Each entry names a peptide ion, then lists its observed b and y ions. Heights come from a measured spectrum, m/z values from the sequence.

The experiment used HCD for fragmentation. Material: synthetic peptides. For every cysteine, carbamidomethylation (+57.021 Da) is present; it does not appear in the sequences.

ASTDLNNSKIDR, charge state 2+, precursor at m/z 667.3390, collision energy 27
• 159.08: I = 15 b2
• 175.12: I = 41 y1
• 290.15: I = 24 y2
• 375.15: I = 30 b4
• 403.23: I = 23 y3
• 423.73: I = 7 y7++
• 480.27: I = 49 y8++
• 488.24: I = 17 b5
• 531.32: I = 12 y4
• 537.78: I = 33 y9++
• 580.28: I = 6 b11++
• 588.30: I = 100 y10++
• 602.28: I = 8 b6
• 618.36: I = 24 y5
• 631.82: I = 55 y11++
• 716.32: I = 3 b7
• 732.40: I = 36 y6
• 803.35: I = 3 b8
• 846.44: I = 88 y7
• 959.53: I = 36 y8
• 1044.53: I = 10 b10
• 1074.55: I = 29 y9
• 1159.56: I = 23 b11
• 1175.60: I = 15 y10

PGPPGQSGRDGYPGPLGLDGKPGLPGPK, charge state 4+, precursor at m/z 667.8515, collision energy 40
• 136.07: I = 29 Imm-Y
• 147.11: I = 12 y1
• 155.08: I = 67 b2
• 244.17: I = 26 y2
• 252.13: I = 15 b3
• 256.17: I = 2 y5++
• 301.19: I = 16 y3
• 333.20: I = 10 y7++
• 349.19: I = 2 b4
• 398.24: I = 100 y4
• 406.21: I = 2 b5
• 425.76: I = 1 y9++
• 483.27: I = 2 y10++
• 511.32: I = 5 y5
• 534.27: I = 5 b6
• 568.35: I = 10 y6
• 585.27: I = 34 b12++
• 662.31: I = 14 b14++
• 665.40: I = 75 y7
• 673.40: I = 2 y14++
• 750.43: I = 4 y16++
• 767.38: I = 2 b16++
• 806.42: I = 2 y25+++
• 834.42: I = 3 b9
• 850.51: I = 10 y9
• 965.54: I = 10 y10
• 1078.63: I = 2 y11
• 1135.65: I = 7 y12
• 1169.53: I = 4 b12

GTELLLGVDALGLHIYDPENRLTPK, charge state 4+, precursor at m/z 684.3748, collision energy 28
• 147.11: I = 2 y1
• 159.08: I = 6 b2
• 244.17: I = 6 y2
• 288.12: I = 13 b3
• 345.21: I = 1 y3
• 364.72: I = 1 y6++
• 401.20: I = 17 b4
• 477.77: I = 44 y8++
• 514.29: I = 18 b5
• 589.32: I = 2 y15+++
• 613.00: I = 3 y16+++
• 616.82: I = 3 y10++
• 627.37: I = 11 b6
• 651.35: I = 12 y17+++
• 673.36: I = 2 y11++
• 684.37: I = 100 y18+++
• 703.38: I = 66 y19+++
• 741.07: I = 42 y20+++
• 741.89: I = 7 y12++
• 778.77: I = 9 y21+++
• 798.43: I = 4 y13++
• 826.94: I = 21 y14++
• 883.48: I = 9 y15++
• 919.00: I = 7 y16++
• 954.54: I = 4 y8
• 976.52: I = 20 y17++
• 1026.05: I = 3 y18++
• 1054.56: I = 16 y19++
• 1111.10: I = 3 y20++